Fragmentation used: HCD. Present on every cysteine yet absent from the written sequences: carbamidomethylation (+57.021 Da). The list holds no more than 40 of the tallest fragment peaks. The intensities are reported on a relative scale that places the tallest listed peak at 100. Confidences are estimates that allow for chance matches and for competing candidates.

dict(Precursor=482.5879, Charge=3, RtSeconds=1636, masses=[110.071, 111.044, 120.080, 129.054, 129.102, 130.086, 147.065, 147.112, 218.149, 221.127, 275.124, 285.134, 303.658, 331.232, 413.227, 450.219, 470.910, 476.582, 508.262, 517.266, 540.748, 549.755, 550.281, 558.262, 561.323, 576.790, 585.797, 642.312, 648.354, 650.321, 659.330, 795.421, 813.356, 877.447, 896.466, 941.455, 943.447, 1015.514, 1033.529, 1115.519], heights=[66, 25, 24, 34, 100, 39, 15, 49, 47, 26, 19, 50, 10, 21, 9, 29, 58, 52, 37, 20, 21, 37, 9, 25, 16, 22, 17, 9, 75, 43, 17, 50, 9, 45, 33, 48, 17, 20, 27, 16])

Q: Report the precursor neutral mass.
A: 1444.742 Da, the result of (m/z minus 1.00728) times 3.

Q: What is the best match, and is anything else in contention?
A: {"KFHHTFSTEIAK": 0.99}

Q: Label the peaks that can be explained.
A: 110.071 [imm H], 120.080 [imm F], 129.102 [y1-H2O], 130.086 [y1-NH3], 147.112 [y1], 218.149 [y2], 275.124 [internal-HH], 285.134 [internal-FH], 331.232 [y3], 413.227 [b3], 476.582 [p-H2O 3+], 508.262 [y9-H2O 2+], 517.266 [y9 2+], 549.755 [b9-NH3 2+], 550.281 [b4], 558.262 [b9 2+], 561.323 [y5], 576.790 [y10-H2O 2+], 585.797 [y10 2+], 648.354 [y6], 650.321 [b11 2+], 659.330 [y11 2+], 795.421 [y7], 896.466 [y8], 1015.514 [y9-H2O], 1033.529 [y9], 1115.519 [b9]